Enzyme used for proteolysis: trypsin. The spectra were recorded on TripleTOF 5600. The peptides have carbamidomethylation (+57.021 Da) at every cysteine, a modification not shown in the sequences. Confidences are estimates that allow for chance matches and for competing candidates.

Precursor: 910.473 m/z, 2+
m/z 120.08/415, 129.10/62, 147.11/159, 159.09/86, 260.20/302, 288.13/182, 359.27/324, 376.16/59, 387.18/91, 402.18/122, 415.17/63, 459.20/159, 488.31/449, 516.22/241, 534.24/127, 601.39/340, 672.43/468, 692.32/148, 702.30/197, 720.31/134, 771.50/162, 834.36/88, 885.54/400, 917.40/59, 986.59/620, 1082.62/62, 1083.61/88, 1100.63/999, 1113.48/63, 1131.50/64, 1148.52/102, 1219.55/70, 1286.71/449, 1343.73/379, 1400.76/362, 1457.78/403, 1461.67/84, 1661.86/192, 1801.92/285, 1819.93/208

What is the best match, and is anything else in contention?
GTFGGGGWNTNVALEVLK (99%)

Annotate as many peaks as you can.
120.08 is imm F, 129.10 is y(1)-H2O, 147.11 is y(1), 260.20 is y(2), 288.13 is b(3)-H2O, 359.27 is y(3), 402.18 is b(5)-H2O, 415.17 is internal GGWN, 459.20 is b(6)-H2O, 488.31 is y(4), 516.22 is b(7)-H2O, 601.39 is y(5), 672.43 is y(6), 692.32 is a(8), 702.30 is b(8)-H2O, 720.31 is b(8), 771.50 is y(7), 834.36 is b(9), 885.54 is y(8), 917.40 is b(10)-H2O, 986.59 is y(9), 1082.62 is y(10)-H2O, 1083.61 is y(10)-NH3, 1100.63 is y(10), 1131.50 is b(12)-NH3, 1148.52 is b(12), 1219.55 is b(13), 1286.71 is y(11), 1343.73 is y(12), 1400.76 is y(13), 1457.78 is y(14), 1461.67 is b(15), 1661.86 is y(16), 1819.93 is precursor

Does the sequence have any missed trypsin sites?
No.

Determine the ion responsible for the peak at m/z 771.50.
The peak at m/z 771.50 comes from y(7), that is, the last 7 residues (VALEVLK), charge 1+.

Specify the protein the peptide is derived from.
mannosyl-glycoprotein endo-beta-N-acetylglucosaminidase (E5676_scaffold529G00270, A0A5A7SX49), residues 278 to 295.

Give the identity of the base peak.
The annotation at m/z 1100.63 is y(10), which stands for the last 10 residues (NTNVALEVLK), charge 1+.